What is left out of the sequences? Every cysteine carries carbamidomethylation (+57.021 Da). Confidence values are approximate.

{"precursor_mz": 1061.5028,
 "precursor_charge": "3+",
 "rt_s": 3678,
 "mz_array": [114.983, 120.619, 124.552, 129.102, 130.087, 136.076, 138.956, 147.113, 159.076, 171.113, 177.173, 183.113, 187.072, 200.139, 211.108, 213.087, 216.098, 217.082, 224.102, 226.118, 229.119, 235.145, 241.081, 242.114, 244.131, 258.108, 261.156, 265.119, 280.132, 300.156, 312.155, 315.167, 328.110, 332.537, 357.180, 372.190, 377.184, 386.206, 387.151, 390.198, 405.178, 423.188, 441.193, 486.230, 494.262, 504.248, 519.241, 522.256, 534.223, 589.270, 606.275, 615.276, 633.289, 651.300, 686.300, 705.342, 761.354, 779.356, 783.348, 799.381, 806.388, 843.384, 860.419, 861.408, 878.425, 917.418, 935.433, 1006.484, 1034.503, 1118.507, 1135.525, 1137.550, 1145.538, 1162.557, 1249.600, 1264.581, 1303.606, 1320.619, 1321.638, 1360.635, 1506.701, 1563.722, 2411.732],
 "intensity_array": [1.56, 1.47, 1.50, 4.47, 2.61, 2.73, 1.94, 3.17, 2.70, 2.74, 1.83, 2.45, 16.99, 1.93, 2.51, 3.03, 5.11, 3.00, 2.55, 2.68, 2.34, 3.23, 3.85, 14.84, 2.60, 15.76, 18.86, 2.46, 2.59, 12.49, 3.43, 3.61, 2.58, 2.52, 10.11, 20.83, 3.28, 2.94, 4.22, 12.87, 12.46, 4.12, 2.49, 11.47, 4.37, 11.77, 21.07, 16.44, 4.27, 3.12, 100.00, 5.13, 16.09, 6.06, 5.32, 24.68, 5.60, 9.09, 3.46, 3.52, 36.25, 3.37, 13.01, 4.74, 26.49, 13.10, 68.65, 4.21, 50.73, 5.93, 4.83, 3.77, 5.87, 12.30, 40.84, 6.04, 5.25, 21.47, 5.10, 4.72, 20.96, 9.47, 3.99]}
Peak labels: {"y1": 147.113, "y2": 261.156, "y3": 390.198, "y4": 519.241, "y5": 606.275, "y6": 705.342, "y7": 806.388, "y8": 935.433, "y9": 1034.503, "y10": 1162.557, "y11": 1249.600, "y12": 1320.619, "y14": 1506.701, "b2": 159.076, "b4": 423.188, "b5": 522.256, "b6": 651.300, "b7": 779.356, "b8": 878.425, "b9": 1006.484, "b10": 1135.525, "b11": 1264.581, "b14": 1563.722, "y1-H2O": 129.102, "y1-NH3": 130.087, "y2-NH3": 244.131, "y3-H2O": 372.190, "y8-H2O": 917.418, "y10-NH3": 1145.538, "y12-NH3": 1303.606, "b3-H2O": 242.114, "b4-H2O": 405.178, "b5-H2O": 504.248, "b6-H2O": 633.289, "b7-H2O": 761.354, "b8-H2O": 860.419, "b8-NH3": 861.408, "b10-NH3": 1118.507, "b12-NH3": 1360.635, "a5": 494.262, "internal-LG": 171.113, "internal-GE": 187.072, "internal-VE-H2O": 211.108, "internal-SQ": 216.098, "internal-SE": 217.082, "internal-VE": 229.119, "internal-EQ": 258.108, "internal-TY": 265.119, "internal-ELG": 300.156, "internal-SQV": 315.167, "internal-VEQ": 357.180, "internal-ASQV": 386.206, "internal-QEE": 387.151, "Y immonium": 136.076}
Assignment: GTTYVEQVQEELGELGEASQVETVSEENK (confident)
PTMs: none
Monoisotopic mass: 3181.4786 Da
Protein match: Oxysterol-binding protein-related protein 5 (OSBPL5, Q9H0X9)
Protein positions: 340-368
Protein's organism: Homo sapiens
Neutral mass: 3181.487 Da

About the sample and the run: The sample was taken from Homo sapiens. Protease: trypsin. The technique used to fragment the peptides was HCD.